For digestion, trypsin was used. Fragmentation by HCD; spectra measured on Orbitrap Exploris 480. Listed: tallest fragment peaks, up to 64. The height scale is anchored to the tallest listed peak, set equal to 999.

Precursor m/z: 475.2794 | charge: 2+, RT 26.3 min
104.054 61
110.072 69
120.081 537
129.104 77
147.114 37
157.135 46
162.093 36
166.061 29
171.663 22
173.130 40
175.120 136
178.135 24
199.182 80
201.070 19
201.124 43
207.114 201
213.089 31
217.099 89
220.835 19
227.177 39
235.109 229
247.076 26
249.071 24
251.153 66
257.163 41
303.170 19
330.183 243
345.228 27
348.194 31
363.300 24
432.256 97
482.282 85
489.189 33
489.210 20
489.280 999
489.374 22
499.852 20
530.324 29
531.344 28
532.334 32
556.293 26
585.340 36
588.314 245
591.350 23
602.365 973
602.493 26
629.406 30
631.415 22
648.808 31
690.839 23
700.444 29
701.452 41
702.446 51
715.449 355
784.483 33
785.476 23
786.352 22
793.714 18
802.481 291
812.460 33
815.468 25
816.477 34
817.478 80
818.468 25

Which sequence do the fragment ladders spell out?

The precursor ion (m/z 475.2794, charge 2+) has a neutral mass of 948.544 Da.

With water plus a proton (19.018) as the starting point, the y ladder from the C-terminus reads:
y1 175.120: +156.102 = R
y3 345.228: +170.108 = a gap (could be A + V, or G + L/I, in either order)
y4 432.256: +87.028 = S
y5 489.280: +57.024 = G
y6 602.365: +113.085 = L/I
y7 715.449: +113.084 = L/I
y8 802.481: +87.032 = S
End of the y ladder to MH+: 147.07 = F

b series | from N-terminus | start H+ (1.007):
b2 235.109: +234.102 = a gap (could be A + Y, or F + S, or H + P, in either order)
b3 348.194: +113.085 = L/I

Combined: FSLLGS[170.108 Da]R. These steps give only the mass of each gap. Any L could be I.

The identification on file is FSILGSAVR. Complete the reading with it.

AV accounts for the 170.108 gap (calc. 170.106).
Whole peptide: calculated 948.539 Da, measured 948.544.

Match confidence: very strong
Fragment matches: [(120.081, "imm. F"), (173.130, "int(SI-28)"), (175.120, "y1"), (199.182, "int(IL-28)"), (201.124, "int(SI)"), (207.114, "a2"), (217.099, "b2-18"), (227.177, "int(IL)"), (235.109, "b2"), (257.163, "y2-17"), (330.183, "b3-18"), (345.228, "y3"), (348.194, "b3"), (432.256, "y4"), (489.280, "y5"), (585.340, "y6-17"), (602.365, "y6"), (715.449, "y7"), (802.481, "y8")]